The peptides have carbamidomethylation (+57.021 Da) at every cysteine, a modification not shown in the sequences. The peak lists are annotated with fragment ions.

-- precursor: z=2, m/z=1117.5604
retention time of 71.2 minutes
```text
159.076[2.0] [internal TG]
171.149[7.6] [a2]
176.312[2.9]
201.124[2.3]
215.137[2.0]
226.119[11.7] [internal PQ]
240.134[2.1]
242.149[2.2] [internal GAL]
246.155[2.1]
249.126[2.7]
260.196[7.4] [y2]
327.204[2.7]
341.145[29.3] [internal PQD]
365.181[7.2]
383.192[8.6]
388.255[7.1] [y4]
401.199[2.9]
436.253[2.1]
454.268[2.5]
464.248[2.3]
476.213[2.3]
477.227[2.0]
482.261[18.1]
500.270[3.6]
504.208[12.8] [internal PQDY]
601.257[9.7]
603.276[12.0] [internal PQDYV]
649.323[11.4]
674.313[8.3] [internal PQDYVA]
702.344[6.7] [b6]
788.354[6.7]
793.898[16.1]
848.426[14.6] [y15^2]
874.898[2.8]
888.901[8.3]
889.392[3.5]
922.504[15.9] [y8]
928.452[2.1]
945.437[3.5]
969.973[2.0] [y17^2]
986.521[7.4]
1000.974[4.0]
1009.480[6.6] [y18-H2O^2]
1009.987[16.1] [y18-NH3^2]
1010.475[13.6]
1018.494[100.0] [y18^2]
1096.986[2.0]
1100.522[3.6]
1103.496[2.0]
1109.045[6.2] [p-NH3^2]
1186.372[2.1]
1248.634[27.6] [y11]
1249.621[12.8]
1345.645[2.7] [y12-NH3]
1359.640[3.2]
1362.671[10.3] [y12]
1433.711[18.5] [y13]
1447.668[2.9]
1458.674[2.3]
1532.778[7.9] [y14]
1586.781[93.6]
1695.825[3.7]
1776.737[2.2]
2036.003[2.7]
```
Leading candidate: VVPQDYVANPNDRNYTGALK
Reliability: secure, 99%
Elemental formula: C98H152N28O32
Calculated mass: 2233.1127 Da
Intensity explained: 54%
Bonds covered: 10 of 19
Protein match: Uncharacterized protein (NEMVEDRAFT_v1g243450, A7S7W7)
Order not shown by the fragments: Q4-D5, P10-D12, R13-T16, G17-A18, L19-K20

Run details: Source species: Nematostella vectensis. Digestion was done with trypsin. Instrument: Q Exactive; fragmentation: HCD.